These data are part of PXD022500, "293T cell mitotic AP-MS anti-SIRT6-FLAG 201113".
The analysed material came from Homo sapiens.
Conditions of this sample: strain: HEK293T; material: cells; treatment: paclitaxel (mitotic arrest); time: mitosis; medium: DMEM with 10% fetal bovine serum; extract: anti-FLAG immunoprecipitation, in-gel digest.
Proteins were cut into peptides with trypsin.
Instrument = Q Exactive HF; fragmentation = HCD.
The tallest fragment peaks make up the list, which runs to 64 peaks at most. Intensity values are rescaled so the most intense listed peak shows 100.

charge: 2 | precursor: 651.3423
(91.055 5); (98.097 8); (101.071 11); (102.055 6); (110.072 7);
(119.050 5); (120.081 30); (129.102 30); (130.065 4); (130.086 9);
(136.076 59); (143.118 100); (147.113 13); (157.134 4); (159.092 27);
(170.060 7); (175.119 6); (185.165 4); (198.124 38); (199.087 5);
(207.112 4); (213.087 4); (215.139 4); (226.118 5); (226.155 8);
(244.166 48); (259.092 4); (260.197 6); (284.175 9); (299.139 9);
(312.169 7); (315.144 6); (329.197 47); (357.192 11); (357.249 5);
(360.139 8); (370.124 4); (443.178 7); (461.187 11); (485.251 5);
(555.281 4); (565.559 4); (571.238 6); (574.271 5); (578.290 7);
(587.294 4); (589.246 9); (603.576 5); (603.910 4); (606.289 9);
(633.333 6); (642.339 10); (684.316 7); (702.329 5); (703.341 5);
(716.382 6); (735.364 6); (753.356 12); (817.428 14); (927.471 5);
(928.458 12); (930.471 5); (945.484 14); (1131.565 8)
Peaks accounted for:
y1 +K: 147.11
y2 +P: 244.17
y3 +I: 357.25
y6 +TEE: 716.38
y7 +T: 817.43
y8 +Q: 945.48
y9 +W: 1131.57
b2 +[+57.0215]-LW: 357.19
b3 +Q: 485.25
y1-H2O: 129.10
y1-NH3: 130.09
y2-H2O: 226.16
y8-H2O: 927.47
y8-NH3: 928.46
a1: 143.12
a2: 329.20
parent-H2O++: 642.34
internal EE: 259.09
internal WQ: 315.14
internal TEE: 360.14
internal TTEE: 461.19
imm Q: 101.07
imm E: 102.06
imm W: 159.09
Matches: {"[+57.0215]-LWQTTEEIPK": 0.85, "none of these": 0.15}
Monoisotopic mass: 1300.6663 Da
Backbone bonds with an ion: 7 of 9
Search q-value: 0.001
Neutral mass: 1300.670 Da
Order not shown by the fragments: T5-E7